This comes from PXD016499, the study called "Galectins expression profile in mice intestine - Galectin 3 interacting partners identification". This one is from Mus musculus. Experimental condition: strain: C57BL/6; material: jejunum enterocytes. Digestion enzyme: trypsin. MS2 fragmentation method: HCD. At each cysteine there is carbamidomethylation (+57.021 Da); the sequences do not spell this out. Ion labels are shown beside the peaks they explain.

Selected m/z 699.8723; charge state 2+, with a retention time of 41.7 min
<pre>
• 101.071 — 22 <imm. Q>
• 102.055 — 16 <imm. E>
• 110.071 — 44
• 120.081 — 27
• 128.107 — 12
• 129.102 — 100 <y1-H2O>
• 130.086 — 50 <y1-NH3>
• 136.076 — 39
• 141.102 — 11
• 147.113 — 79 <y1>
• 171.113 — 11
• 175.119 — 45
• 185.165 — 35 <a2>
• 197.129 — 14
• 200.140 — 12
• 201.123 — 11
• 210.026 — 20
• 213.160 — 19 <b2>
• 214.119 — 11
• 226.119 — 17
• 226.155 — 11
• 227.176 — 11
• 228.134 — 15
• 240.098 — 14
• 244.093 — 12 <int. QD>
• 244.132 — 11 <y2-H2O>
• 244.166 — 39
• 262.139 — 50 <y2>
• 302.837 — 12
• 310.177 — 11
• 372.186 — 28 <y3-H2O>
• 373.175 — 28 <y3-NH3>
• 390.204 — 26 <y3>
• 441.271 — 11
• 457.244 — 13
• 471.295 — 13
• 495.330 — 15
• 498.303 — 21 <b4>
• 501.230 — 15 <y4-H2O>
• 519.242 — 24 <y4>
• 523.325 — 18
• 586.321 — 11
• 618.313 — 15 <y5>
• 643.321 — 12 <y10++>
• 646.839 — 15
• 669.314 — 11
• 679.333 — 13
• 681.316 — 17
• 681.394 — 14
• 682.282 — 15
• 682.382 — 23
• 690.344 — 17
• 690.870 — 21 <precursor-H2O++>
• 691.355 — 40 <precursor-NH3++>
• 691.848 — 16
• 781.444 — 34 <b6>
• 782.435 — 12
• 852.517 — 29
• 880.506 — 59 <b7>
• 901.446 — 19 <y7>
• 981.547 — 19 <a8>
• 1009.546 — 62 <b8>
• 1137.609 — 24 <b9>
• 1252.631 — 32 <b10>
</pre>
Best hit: IVREPWVEQDK
Certainty: 0.99
Monoisotopic mass: 1397.7303 Da
Matched intensity: 57%
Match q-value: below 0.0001
From protein: 4-hydroxyphenylpyruvate dioxygenase (Hpd, P49429)
Position in protein: 117-127
Species: Mus musculus
Measured neutral mass: 1397.730 Da
Order not fixed by the main ion series: R3-E4, P5-W6